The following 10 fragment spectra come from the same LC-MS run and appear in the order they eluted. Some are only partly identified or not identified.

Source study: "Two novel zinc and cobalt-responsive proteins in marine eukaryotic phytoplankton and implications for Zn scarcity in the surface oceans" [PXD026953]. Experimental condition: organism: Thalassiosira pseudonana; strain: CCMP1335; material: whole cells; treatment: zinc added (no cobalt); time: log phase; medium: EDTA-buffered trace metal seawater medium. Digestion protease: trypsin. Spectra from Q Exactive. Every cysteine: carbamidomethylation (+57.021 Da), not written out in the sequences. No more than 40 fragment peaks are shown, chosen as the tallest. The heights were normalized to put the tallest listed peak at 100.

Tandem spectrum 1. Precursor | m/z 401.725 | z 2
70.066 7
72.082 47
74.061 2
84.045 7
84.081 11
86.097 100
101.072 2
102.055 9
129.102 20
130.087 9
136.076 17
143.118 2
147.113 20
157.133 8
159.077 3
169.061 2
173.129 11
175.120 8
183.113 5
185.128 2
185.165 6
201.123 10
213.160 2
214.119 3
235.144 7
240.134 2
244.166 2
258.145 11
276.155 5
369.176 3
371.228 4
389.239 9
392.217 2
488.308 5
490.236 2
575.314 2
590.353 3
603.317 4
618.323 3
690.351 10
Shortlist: no peptide assigned
Neutral mass: 801.435 Da

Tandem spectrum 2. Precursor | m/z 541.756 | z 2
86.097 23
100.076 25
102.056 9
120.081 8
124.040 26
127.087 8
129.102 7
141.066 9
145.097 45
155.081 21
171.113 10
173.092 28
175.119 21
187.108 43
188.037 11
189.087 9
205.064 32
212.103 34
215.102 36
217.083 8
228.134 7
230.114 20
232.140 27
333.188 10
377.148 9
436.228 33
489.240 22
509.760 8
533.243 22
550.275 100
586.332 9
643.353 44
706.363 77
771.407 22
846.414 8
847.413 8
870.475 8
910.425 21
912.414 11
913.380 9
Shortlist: no confident match
Neutral mass: 1081.497 Da

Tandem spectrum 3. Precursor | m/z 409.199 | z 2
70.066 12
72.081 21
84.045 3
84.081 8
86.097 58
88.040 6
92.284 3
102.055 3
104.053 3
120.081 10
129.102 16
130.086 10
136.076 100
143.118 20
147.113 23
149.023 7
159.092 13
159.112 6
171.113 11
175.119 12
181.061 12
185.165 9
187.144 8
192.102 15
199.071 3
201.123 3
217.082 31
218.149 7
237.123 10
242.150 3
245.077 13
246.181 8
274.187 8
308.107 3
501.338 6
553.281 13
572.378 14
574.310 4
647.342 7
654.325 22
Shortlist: none found
Neutral mass: 816.383 Da

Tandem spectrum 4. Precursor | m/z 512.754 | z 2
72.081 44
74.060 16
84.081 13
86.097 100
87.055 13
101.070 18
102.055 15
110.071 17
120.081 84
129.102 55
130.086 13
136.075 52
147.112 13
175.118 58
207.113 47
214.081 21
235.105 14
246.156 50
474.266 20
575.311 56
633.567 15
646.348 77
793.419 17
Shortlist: none found
Neutral mass: 1023.493 Da

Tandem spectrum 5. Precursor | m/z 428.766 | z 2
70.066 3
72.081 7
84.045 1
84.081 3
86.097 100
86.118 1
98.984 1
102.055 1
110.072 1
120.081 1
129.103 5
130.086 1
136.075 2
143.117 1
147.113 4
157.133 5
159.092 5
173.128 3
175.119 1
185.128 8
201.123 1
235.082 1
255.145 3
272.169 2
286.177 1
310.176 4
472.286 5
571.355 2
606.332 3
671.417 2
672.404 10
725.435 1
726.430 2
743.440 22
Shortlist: not identified
Neutral mass: 855.517 Da

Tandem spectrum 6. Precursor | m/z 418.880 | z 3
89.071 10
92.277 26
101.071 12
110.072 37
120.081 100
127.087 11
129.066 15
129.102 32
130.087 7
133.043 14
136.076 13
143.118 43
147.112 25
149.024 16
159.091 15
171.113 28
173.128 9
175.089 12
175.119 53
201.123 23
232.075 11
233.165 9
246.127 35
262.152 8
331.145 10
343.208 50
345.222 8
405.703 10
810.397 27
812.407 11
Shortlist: none found
Neutral mass: 1253.618 Da

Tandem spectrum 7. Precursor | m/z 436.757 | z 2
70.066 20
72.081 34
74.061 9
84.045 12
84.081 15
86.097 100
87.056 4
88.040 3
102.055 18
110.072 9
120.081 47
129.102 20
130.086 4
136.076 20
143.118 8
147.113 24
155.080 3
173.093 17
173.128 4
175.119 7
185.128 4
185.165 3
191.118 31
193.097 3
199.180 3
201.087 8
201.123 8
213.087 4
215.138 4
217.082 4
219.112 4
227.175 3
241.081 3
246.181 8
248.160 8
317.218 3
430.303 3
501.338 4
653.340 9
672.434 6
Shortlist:
* EELALAVK - 0.90
Matched intensity: 50%
Backbone bonds with an ion: 5 of 7
Neutral mass: 871.499 Da
Ions assigned:
72.081,immonium V
84.045,immonium E-H2O
84.081,immonium K-NH3
86.097,immonium L/I
102.055,a1
129.102,y1-H2O
130.086,y1-NH3
147.113,y1
185.128,internal-LA
241.081,b2-H2O
246.181,y2
317.218,y3
430.303,y4
501.338,y5

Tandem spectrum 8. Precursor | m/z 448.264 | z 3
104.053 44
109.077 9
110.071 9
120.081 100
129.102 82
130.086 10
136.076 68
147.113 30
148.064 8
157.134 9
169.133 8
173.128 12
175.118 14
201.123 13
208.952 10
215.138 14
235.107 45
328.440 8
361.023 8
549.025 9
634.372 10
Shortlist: no confident match
Neutral mass: 1341.770 Da

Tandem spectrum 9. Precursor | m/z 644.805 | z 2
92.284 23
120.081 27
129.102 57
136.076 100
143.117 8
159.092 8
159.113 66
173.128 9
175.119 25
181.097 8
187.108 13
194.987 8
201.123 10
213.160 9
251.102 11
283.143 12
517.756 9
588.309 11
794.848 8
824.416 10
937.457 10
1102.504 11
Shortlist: not identified
Neutral mass: 1287.595 Da

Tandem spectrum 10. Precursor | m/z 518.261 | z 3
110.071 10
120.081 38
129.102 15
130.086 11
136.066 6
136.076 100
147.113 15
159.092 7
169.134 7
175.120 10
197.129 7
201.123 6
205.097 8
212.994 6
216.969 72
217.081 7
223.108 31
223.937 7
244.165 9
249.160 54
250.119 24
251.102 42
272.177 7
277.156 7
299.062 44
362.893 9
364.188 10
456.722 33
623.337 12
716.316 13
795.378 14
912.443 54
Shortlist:
* YLSYLPVSHGMER selected as M+1 - 0.45
Neutral mass: 1551.761 Da (M+1 peak)
Ions assigned:
110.071,immonium H
136.076,immonium Y
169.134,internal-PV-CO
175.120,y1
197.129,internal-PV
201.123,internal-LS
223.108,internal-SY-CO
249.160,a2
251.102,internal-SY
277.156,b2
364.188,b3
456.722,y8++
716.316,y6
912.443,y8